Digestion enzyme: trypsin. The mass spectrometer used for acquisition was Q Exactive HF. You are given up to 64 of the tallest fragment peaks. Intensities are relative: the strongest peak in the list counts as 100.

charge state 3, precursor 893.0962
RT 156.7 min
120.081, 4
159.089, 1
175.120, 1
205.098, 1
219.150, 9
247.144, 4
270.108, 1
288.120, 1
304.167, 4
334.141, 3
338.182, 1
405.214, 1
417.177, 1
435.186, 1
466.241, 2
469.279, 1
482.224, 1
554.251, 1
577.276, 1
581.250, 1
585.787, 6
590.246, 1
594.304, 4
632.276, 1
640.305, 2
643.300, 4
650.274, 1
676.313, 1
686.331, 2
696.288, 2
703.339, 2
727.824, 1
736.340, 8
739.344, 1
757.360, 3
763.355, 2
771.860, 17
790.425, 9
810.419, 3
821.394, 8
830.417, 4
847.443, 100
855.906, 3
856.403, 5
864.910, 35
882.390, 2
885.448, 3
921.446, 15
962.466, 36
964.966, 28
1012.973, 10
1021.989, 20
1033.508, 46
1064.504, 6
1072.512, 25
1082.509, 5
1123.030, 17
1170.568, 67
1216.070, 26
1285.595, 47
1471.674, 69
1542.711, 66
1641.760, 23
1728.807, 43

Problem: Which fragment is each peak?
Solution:
120.081,immonium F
175.120,y1
205.098,int FG
219.150,a2
247.144,b2
270.108,int DGP
288.120,int GET
304.167,b3
334.141,int FGE
338.182,y2
435.186,int FGET
466.241,y3
577.276,y4-NH3
585.787,y10^2+
594.304,y4
643.300,y11^2+
727.824,y12-NH3^2+
736.340,y12^2+
771.860,y13^2+
790.425,y6
821.394,y14^2+
830.417,y7-NH3
847.443,y7
855.906,y15-H2O^2+
856.403,y15-NH3^2+
864.910,y15^2+
921.446,y16^2+
962.466,y8
964.966,y17^2+
1021.989,y18^2+
1033.508,y9
1072.512,y19^2+
1123.030,y20^2+
1170.568,y10
1216.070,y22^2+
1285.595,y11
1471.674,y12
1542.711,y13
1728.807,y15

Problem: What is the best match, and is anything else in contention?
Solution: VFGETTNSLSVAWDHADGPVQQYR 99%

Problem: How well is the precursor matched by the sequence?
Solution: Error +3.7 ppm vs. calculated m/z 893.0929.